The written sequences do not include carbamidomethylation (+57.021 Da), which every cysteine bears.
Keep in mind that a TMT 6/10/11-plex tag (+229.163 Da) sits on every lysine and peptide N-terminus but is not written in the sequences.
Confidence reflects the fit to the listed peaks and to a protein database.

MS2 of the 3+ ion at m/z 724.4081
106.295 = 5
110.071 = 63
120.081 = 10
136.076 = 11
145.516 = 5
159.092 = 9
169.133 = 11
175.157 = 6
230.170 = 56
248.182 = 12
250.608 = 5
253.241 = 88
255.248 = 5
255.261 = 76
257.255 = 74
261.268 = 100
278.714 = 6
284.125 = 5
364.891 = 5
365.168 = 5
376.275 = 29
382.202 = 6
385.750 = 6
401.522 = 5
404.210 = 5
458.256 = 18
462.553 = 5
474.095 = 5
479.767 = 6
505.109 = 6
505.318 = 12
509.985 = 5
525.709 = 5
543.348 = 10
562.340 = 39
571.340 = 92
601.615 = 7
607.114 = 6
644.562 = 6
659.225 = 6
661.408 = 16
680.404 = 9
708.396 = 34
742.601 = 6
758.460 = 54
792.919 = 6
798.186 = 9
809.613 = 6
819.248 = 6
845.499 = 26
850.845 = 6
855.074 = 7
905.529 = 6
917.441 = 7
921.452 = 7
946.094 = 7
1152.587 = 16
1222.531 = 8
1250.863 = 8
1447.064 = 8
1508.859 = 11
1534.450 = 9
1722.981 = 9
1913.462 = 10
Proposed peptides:
#1 NNLHVVLCFSPVGEK (confidence 99%)
Chemical formula: C92[13C]8H161N23[15N]2O26S
Theoretical neutral mass: 2170.1974 Da
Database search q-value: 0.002
Organism: Mytilus galloprovincialis
Order not fixed by the main ion series: N1-N2, V5-L7, C8-F9
Peak identities: {"H immonium": 110.071, "F immonium": 120.081, "intact tag": 230.170, "y1": 376.275, "b2": 458.256, "y2": 505.318, "a3": 543.348, "y3": 562.340, "b3": 571.340, "y4": 661.408, "a4": 680.404, "b4": 708.396, "y5": 758.460, "y6": 845.499, "y8": 1152.587}

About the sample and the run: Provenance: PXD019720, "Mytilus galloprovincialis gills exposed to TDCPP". The material is from Mytilus galloprovincialis. The sample: run type: fraction series; material: gills; mixed conditions: control, solvent control (acetone) and TDCPP 10 µg/L at 7 and 28 days; extract: high pH reversed-phase peptide fraction; fraction: fraction 7. Peptides were produced with trypsin as the protease. These spectra were measured on LTQ Orbitrap Elite.